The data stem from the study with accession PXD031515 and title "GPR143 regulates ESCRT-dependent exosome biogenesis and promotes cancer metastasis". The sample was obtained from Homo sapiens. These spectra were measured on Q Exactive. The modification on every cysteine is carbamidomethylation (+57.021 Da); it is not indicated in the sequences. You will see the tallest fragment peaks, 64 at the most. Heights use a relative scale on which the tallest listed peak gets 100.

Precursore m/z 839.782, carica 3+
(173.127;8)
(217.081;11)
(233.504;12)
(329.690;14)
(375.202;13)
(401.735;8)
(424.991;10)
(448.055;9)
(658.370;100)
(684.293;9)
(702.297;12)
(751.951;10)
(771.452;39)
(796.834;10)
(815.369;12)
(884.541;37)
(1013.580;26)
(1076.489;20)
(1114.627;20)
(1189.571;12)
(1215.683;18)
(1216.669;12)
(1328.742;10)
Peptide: TDEQEVINFLLTTEIIPLCLR
Match confidence: 99%
Close rivals: none
Chemical formula: C112H185N27O36S | Theoretical neutral mass: 2516.3196 Da | Intensity explained: 84% | Backbone bonds with an ion: 11 of 20 | Protein match: CCR4-NOT transcription complex subunit 9 (CNOT9, Q92600) | Position in protein: 149-169 | Species: Homo sapiens | Order taken from the database: T1-D2, E3-V6, N8-F9, P17-R21
Peak identities:
y_5	658.370
y_5^2+	329.690
y_6	771.452
y_7	884.541
y_8	1013.580
y_9	1114.627
y_10	1215.683
y_11	1328.742
b_2	217.081
b_6	702.297
b_7	815.369
b_9	1076.489
b_10	1189.571
b_6-18	684.293
int INF	375.202
y_10 M+1	1216.669